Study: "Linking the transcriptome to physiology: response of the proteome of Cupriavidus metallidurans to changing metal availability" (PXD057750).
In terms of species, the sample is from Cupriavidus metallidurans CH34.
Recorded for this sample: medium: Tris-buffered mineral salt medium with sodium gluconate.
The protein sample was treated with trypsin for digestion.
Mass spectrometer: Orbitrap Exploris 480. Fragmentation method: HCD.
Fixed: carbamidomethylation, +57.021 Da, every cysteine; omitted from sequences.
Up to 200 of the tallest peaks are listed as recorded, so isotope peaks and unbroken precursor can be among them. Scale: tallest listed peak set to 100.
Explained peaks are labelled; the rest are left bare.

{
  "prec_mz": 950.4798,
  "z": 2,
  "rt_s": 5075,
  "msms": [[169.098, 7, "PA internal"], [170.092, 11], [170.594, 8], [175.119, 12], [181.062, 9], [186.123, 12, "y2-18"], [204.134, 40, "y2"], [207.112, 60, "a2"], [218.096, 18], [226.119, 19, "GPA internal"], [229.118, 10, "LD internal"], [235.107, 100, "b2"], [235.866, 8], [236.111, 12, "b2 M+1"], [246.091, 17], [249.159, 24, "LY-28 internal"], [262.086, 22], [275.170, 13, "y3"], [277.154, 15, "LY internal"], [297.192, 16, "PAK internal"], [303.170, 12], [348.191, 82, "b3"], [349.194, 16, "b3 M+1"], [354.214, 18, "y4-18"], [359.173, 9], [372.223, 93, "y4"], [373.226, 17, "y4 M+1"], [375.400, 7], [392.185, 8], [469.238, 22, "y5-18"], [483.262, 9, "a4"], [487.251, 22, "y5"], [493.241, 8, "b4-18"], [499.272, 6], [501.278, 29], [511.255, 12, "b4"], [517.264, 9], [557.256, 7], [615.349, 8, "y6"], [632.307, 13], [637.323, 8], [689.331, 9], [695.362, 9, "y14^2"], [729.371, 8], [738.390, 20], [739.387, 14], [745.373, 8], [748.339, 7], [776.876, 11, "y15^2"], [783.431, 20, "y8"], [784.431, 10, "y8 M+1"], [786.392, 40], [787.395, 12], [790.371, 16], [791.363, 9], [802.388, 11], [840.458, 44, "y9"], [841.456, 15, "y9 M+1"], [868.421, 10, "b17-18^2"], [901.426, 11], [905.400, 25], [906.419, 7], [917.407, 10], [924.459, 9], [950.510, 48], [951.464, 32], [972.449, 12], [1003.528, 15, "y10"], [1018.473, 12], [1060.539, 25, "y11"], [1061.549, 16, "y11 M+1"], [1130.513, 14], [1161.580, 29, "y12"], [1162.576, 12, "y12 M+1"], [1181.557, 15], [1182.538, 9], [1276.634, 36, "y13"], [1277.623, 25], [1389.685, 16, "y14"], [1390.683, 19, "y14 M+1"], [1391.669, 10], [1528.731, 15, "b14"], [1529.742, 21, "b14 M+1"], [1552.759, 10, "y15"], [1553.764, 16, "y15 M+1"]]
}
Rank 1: SFLYLDTGYGPAKDPAGK
Match confidence: very high, 99%
Mods: none; Chemical formula: C88H130N20O27; Bond coverage: 14 of 17; Source protein: Type-4 fimbrial biogenesis pilY1-related protein (Rmet_0192, Q1LRZ8); Protein positions: 788-805; Taxon: Cupriavidus metallidurans; Neutral mass: 1898.945 Da; Order not shown by the fragments: S1-F2, P11-A12, G17-K18